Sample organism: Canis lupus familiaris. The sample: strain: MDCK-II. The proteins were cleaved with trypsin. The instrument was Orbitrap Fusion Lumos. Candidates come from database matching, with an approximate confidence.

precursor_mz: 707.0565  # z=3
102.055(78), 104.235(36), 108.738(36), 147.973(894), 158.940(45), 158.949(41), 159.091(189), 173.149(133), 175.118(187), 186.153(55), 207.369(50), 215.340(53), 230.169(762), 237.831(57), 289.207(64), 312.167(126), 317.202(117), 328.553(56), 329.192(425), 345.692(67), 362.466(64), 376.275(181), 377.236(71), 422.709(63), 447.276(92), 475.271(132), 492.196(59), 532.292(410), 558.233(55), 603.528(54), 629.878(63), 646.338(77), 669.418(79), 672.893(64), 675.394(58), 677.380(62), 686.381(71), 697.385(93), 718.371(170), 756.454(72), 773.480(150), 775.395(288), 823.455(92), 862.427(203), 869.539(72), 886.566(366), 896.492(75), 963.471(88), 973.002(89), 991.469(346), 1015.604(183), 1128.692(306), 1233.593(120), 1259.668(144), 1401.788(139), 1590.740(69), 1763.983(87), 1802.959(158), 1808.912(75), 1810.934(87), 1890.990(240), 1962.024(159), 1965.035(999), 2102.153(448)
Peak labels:
ion	m/z
y1 +R	175.118
y3 +PG	329.192
y5 +SK[TMT6plex]	773.480
y6 +L	886.566
y7 +E	1015.604
y8 +L	1128.692
y10++ +SE	672.893
y11 +G	1401.788
y15	1802.959
b1 +[TMT6plex]-S	317.202
b3 +SA	475.271
b4 +G	532.292
b5 +W	718.371
b6 +G	775.395
b7 +S	862.427
b8 +E	991.469
b10 +LE	1233.593
y3-NH3	312.167
y4-NH3	669.418
y5-NH3	756.454
y6-NH3	869.539
a1	289.207
a3	447.276
a8	963.471
imm. E	102.055
imm. W	159.091
intact tag	230.169
Peptide matches:
* [TMT6plex]-SSAGWGSELELSK[TMT6plex]PGR, 99%
Calculated mass: 2118.1475 Da | Bond coverage: 12 of 15 | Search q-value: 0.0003 | Protein match: Mitochondrial antiviral-signaling protein (MAVS, A0A8C0RRB2) | Taxon: Canis lupus | Residues the ladder does not order: S2-A3, S12-K13, P14-G15